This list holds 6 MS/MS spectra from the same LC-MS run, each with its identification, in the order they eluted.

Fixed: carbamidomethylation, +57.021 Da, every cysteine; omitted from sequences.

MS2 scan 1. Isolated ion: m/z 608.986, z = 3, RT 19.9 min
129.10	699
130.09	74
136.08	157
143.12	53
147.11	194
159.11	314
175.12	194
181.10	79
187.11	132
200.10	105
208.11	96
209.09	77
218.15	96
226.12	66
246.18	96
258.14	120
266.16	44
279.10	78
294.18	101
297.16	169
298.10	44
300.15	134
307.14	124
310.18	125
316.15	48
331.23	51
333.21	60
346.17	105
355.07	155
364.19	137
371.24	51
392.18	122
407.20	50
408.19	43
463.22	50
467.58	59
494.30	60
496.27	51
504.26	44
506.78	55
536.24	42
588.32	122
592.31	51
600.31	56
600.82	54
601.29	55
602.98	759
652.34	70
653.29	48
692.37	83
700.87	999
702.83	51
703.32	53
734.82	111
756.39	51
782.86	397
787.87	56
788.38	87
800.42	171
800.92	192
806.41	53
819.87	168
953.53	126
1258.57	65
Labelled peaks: 136.08 is Imm-Y; 175.12 is y1; 208.11 is b2-H2O; 209.09 is b2-NH3; 226.12 is b2; 297.16 is b3; 371.24 is y3; 407.20 is b4-H2O; 408.19 is b4-NH3; 506.78 is y8++; 588.32 is y9++; 602.98 is precursor-H2O+++; 652.34 is y10++; 692.37 is y11-NH3++; 700.87 is y11++; 756.39 is y12-NH3++; 800.42 is y13++; 800.92 is y13++ 13C
Potential peptides:
* QPAQPQYQQQTRPVR - 99%
Modifications: none | Matched intensity: 40% | Bond coverage: 8 of 14

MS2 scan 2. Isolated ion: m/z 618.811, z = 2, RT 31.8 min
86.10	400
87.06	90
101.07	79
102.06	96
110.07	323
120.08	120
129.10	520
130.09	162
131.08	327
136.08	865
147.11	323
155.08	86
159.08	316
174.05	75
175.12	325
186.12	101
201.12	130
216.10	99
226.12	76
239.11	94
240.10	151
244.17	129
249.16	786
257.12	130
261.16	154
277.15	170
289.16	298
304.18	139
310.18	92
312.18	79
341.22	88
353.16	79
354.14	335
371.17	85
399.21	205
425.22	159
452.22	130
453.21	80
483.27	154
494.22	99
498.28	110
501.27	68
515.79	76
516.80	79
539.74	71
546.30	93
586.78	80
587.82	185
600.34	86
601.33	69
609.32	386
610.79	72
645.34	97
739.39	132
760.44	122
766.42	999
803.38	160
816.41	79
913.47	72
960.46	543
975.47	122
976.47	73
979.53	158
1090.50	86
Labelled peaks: 86.10 is Imm-L/I; 101.07 is Imm-Q; 102.06 is Imm-E; 129.10 is y1-H2O; 130.09 is y1-NH3; 136.08 is Imm-Y; 147.11 is y1; 244.17 is y2; 249.16 is a2; 277.15 is b2; 452.22 is y8++; 501.27 is y4; 600.34 is y5; 816.41 is y7; 960.46 is y9; 1090.50 is b10
Potential peptides:
* YLGSTDVEQPK - 99%
Modifications: none | Matched intensity: 37% | Bond coverage: 7 of 10 | Organism: Nasonia vitripennis

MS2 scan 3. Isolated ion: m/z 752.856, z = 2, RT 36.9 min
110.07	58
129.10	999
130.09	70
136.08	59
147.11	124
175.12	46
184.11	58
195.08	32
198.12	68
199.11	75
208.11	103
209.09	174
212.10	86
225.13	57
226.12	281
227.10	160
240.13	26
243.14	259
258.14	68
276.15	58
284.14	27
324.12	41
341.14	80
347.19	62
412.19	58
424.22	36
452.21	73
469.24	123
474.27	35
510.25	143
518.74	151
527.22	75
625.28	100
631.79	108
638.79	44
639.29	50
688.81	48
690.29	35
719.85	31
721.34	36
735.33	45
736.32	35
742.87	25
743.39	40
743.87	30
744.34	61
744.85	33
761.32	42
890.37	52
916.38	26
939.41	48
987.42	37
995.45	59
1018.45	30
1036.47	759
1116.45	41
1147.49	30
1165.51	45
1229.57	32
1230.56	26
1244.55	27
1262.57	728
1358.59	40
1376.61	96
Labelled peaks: 129.10 is y1-H2O; 130.09 is y1-NH3; 136.08 is Imm-Y; 147.11 is y1; 184.11 is NP-CO internal; 199.11 is PE-CO internal; 209.09 is PE-H2O internal; 212.10 is NP internal; 225.13 is b2-H2O; 226.12 is b2-NH3; 227.10 is PE internal; 243.14 is b2; 258.14 is y2-H2O; 276.15 is y2; 284.14 is PW internal; 341.14 is NPE internal; 347.19 is y3; 412.19 is PWQ internal; 452.21 is b4-NH3; 469.24 is b4; 510.25 is y4; 518.74 is y8++; 527.22 is PWQD internal; 625.28 is y5; 631.79 is y10++; 688.81 is y11++; 690.29 is PWQDY internal; 735.33 is y6-H2O; 736.32 is y6-NH3; 744.34 is precursor-NH3++; 761.32 is PWQDYA internal; 939.41 is y7; 995.45 is b8; 1018.45 is y8-H2O; 1036.47 is y8; 1165.51 is y9; 1244.55 is y10-H2O; 1262.57 is y10; 1358.59 is b11; 1376.61 is y11
Potential peptides:
* KNPEPWQDYAEK - 99%
Modifications: none | Matched intensity: 85% | Bond coverage: 10 of 11 | Organism: Nasonia vitripennis

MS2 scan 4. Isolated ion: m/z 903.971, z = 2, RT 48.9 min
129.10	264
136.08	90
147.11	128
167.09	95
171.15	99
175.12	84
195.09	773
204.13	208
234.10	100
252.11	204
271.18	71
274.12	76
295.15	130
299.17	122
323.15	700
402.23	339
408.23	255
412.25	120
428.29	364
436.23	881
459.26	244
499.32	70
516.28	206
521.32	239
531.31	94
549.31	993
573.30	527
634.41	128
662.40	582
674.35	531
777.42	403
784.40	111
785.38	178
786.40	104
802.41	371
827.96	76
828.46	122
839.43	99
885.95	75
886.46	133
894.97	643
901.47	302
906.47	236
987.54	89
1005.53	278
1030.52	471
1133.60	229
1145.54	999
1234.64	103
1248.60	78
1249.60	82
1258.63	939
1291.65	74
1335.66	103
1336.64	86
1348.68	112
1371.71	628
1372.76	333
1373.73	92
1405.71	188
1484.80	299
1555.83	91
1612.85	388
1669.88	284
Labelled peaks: 129.10 is y1-H2O; 147.11 is y1; 167.09 is a2; 195.09 is b2; 204.13 is y2; 234.10 is b3-H2O; 252.11 is b3; 295.15 is a4; 299.17 is GGAL internal; 323.15 is b4; 402.23 is y4; 408.23 is a5; 436.23 is b5; 459.26 is y5; 516.28 is y6; 521.32 is a6; 531.31 is b6-H2O; 549.31 is b6; 573.30 is y7; 634.41 is a7; 662.40 is b7; 674.35 is y8; 777.42 is b8; 784.40 is y9-H2O; 785.38 is y9-NH3; 802.41 is y9; 894.97 is precursor-H2O++; 901.47 is y10; 906.47 is b9; 1005.53 is b10; 1030.52 is y11; 1133.60 is b11; 1145.54 is y12; 1234.64 is b12; 1258.63 is y13; 1291.65 is b13; 1348.68 is b14; 1371.71 is y14; 1405.71 is b15; 1484.80 is y15; 1555.83 is y16; 1612.85 is y17; 1669.88 is y18
Potential peptides:
* HGGALLIDEVQTGGGPTGK - 99%
Modifications: none | Matched intensity: 86% | Bond coverage: 17 of 18 | Organism: Nasonia vitripennis

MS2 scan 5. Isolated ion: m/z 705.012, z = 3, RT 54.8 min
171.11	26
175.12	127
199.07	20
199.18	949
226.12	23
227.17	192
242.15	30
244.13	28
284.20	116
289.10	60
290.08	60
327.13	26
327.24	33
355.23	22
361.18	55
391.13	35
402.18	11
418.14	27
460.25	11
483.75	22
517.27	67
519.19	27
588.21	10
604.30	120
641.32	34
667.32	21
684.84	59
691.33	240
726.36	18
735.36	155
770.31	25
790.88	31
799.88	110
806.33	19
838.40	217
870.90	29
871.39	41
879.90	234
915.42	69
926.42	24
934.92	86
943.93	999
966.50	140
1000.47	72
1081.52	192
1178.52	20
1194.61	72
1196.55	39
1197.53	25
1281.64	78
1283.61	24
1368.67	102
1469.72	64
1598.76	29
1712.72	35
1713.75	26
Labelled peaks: 171.11 is IG internal; 175.12 is y1; 199.18 is a2; 227.17 is b2; 242.15 is IGA internal; 244.13 is DK internal; 284.20 is b3; 289.10 is GAC internal; 290.08 is CE internal; 327.24 is a4; 355.23 is b4; 361.18 is y3; 391.13 is CET internal; 402.18 is IGAC internal; 418.14 is GACE internal; 460.25 is y4; 483.75 is y9++; 517.27 is y5; 604.30 is y6; 641.32 is y12++; 667.32 is y19+++; 684.84 is y13++; 691.33 is y7; 735.36 is y14++; 790.88 is y15-H2O++; 799.88 is y15++; 838.40 is y8; 870.90 is y16-H2O++; 871.39 is y16-NH3++; 879.90 is y16++; 915.42 is y17++; 934.92 is y18-H2O++; 943.93 is y18++; 966.50 is y9; 1000.47 is y19++; 1081.52 is y10; 1194.61 is y11; 1281.64 is y12; 1368.67 is y13; 1469.72 is y14; 1598.76 is y15
Potential peptides:
* LIGACETSSIDKFSSGVADR - 99%
Modifications: only the fixed ones | Matched intensity: 93% | Bond coverage: 18 of 19 | Organism: Nasonia vitripennis

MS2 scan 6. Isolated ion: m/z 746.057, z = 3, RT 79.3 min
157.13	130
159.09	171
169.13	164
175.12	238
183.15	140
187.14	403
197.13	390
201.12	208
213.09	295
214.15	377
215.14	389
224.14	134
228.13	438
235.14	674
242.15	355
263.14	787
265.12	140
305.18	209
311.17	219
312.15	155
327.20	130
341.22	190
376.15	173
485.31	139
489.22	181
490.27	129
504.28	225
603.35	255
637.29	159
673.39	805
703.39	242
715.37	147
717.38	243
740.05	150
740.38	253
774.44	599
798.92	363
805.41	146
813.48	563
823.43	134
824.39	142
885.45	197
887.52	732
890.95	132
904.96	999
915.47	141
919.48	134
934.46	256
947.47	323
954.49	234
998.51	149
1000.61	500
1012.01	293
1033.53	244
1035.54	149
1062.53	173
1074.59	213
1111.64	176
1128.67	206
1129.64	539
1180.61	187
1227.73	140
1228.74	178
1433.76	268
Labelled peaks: 214.15 is a2; 224.14 is b2-H2O; 242.15 is b2; 311.17 is b3-H2O; 312.15 is b3-NH3; 376.15 is PDY internal; 717.38 is y12++; 740.05 is precursor-H2O+++; 740.38 is precursor-NH3+++; 798.92 is y13++; 823.43 is y6; 904.96 is y15++; 919.48 is y7-NH3; 954.49 is y16++; 1433.76 is y12
Potential peptides:
* QLSVPDYPSEAILDRYIEK - 90%
Modifications: none | Matched intensity: 23% | Bond coverage: 6 of 18 | Organism: Nasonia vitripennis

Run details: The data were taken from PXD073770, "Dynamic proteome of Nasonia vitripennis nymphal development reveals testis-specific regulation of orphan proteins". Species of origin: Nasonia vitripennis. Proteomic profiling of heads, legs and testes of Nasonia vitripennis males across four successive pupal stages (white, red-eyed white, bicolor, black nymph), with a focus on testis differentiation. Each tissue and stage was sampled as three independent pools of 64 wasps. Digestion enzyme: trypsin. Instrument of acquisition: Q Exactive HF.